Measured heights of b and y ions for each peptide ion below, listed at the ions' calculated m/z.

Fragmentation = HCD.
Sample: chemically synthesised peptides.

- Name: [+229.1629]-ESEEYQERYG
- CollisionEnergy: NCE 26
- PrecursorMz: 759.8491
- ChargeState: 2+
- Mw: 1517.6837
* 239.103   12% y2
* 359.213   25% b1
* 395.204   33% y3
* 446.245   7% b2
* 524.246   4% y4
* 575.287   30% b3
* 640.801   100% b8^2+
* 652.305   9% y5
* 704.330   62% b4
* 722.333   38% b9^2+
* 815.368   38% y6
* 867.393   30% b5
* 944.411   27% y7
* 995.452   30% b6
* 1073.453   7% y8
* 1124.495   39% b7
* 1160.485   41% y9
//

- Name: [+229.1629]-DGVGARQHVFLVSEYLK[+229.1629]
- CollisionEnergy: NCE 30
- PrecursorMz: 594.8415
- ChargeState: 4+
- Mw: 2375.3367
* 245.184   4% y2^2+
* 326.715   8% y3^2+
* 345.197   7% b1
* 350.860   3% b8^3+
* 376.276   100% y1
* 383.882   25% b9^3+
* 432.905   50% b10^3+
* 457.256   2% b7^2+
* 470.600   60% b11^3+
* 489.360   92% y2
* 503.623   15% b12^3+
* 525.786   38% b8^2+
* 532.633   17% b13^3+
* 575.320   44% b9^2+
* 575.648   18% b14^3+
* 648.854   55% b10^2+
* 652.423   56% y3
* 705.396   83% b11^2+
* 754.930   42% b12^2+
* 781.466   18% y4
* 798.446   11% b13^2+
* 862.968   60% b14^2+
* 868.498   35% y5
* 944.499   12% b15^2+
* 967.566   5% y6
//

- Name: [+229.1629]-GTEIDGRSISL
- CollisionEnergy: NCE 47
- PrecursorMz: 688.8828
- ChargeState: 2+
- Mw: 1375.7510
* 132.102   15% y1
* 219.134   25% y2
* 287.192   36% b1
* 388.239   25% b2
* 479.761   13% b7^2+
* 517.282   100% b3
* 523.277   3% b8^2+
* 575.351   3% y5
* 623.335   2% b10^2+
* 630.366   26% b4
* 632.373   69% y6
* 745.393   55% b5
* 747.400   9% y7
* 802.414   16% b6
* 860.484   6% y8
* 958.516   2% b7
//

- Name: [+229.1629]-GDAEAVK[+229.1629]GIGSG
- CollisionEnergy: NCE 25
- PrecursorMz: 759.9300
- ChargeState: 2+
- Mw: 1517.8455
* 287.192   3% b1
* 402.219   47% b2
* 473.256   5% b3
* 565.335   46% b7^2+
* 593.845   19% b8^2+
* 602.298   17% b4
* 650.387   100% b9^2+
* 673.335   8% b5
* 678.898   31% b10^2+
* 722.414   41% b11^2+
* 747.456   17% y6
* 772.404   19% b6
* 846.525   6% y7
* 917.562   12% y8
* 1046.604   3% y9
* 1117.641   22% y10
//

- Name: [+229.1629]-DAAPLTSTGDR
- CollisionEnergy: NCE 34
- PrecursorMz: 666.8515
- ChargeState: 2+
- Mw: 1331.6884
* 175.119   92% y1
* 290.146   3% y2
* 345.197   71% b1
* 347.167   5% y3
* 416.234   45% b2
* 423.719   2% y8^2+
* 448.215   5% y4
* 487.271   100% b3
* 535.247   7% y5
* 584.324   6% b4
* 636.295   8% y6
* 697.408   30% b5
* 798.456   19% b6
* 846.432   61% y8
* 885.488   11% b7
* 917.469   20% y9
* 986.536   5% b8
* 988.506   53% y10
* 1043.557   2% b9
* 1158.584   35% b10
//

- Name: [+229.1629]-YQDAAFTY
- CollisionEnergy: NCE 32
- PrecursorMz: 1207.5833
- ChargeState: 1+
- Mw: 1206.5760
* 283.129   3% y2
* 393.234   32% b1
* 521.292   23% b2
* 636.319   100% b3
* 707.356   50% b4
* 778.393   58% b5
* 925.462   19% b6
* 1026.509   4% b7
//

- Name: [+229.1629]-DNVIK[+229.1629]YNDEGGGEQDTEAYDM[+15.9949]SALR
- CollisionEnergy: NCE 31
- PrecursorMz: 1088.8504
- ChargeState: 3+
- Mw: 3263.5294
* 175.119   9% y1
* 345.197   14% b1
* 446.272   5% y4
* 514.829   18% b5^2+
* 558.308   9% b3
* 593.308   23% y5
* 596.361   9% b6^2+
* 653.382   14% b7^2+
* 671.393   9% b4
* 708.334   5% y6
* 710.895   100% b8^2+
* 775.417   32% b9^2+
* 803.927   9% b10^2+
* 832.438   14% b11^2+
* 860.949   5% b12^2+
* 871.398   5% y7
* 925.470   27% b13^2+
* 942.435   14% y8
* 989.500   14% b14^2+
* 1047.013   50% b15^2+
* 1071.478   5% y9
* 1097.537   9% b16^2+
* 1162.058   23% b17^2+
* 1172.525   18% y10
* 1197.577   14% b18^2+
* 1279.108   9% b19^2+
* 1297.579   5% y21^2+
* 1336.622   36% b20^2+
* 1460.677   9% y24^2+
* 1545.716   9% b24^2+
* 1844.760   5% y17
//

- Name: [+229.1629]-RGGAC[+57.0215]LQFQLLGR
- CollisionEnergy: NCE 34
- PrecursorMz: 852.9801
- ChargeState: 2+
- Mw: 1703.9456
* 175.119   8% y1
* 232.140   2% y2
* 386.271   6% b1
* 458.309   1% y4
* 486.766   5% b7^2+
* 560.300   3% b8^2+
* 586.367   1% y5
* 624.329   19% b9^2+
* 680.872   10% b10^2+
* 733.436   2% y6
* 737.414   3% b11^2+
* 765.924   4% b12^2+
* 844.466   100% b6
* 972.525   2% b7
* 974.578   2% y8
* 1119.593   1% b8
* 1247.652   1% b9
* 1319.689   5% y12
* 1530.841   2% b12
//

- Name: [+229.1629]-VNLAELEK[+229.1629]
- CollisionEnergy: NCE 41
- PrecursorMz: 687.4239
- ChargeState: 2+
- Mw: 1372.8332
* 329.239   65% b1
* 376.276   63% y1
* 443.282   100% b2
* 505.318   33% y2
* 556.366   51% b3
* 618.402   38% y3
* 627.403   52% b4
* 747.445   25% y4
* 756.445   73% b5
* 818.482   34% y5
* 869.529   21% b6
* 931.566   12% y6
* 998.572   14% b7
* 1045.609   20% y7
//

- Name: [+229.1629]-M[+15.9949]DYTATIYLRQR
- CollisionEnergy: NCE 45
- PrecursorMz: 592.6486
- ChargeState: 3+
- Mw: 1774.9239
* 175.119   100% y1
* 286.685   3% y4^2+
* 303.178   31% y2
* 368.217   10% y5^2+
* 377.206   5% b1
* 424.759   19% y6^2+
* 459.279   5% y3
* 475.283   9% y7^2+
* 492.233   26% b2
* 510.801   47% y8^2+
* 561.325   15% y9^2+
* 572.363   12% y4
* 642.857   27% y10^2+
* 655.296   9% b3
* 700.370   12% y11^2+
* 735.426   23% y5
* 756.344   9% b4
* 827.381   5% b5
* 848.510   5% y6
* 949.558   8% y7
* 1020.595   6% y8
* 1121.643   5% y9
//

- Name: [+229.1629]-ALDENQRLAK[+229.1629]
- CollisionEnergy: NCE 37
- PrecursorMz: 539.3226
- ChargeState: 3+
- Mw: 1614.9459
* 301.207   20% b1
* 358.753   4% y4^2+
* 376.276   30% y1
* 414.291   15% b2
* 422.782   7% y5^2+
* 447.313   54% y2
* 479.803   36% y6^2+
* 528.785   21% b7^2+
* 529.318   83% b3
* 544.325   100% y7^2+
* 560.397   45% y3
* 585.327   3% b8^2+
* 601.838   8% y8^2+
* 620.846   4% b9^2+
* 658.361   41% b4
* 772.404   12% b5
* 900.462   4% b6
//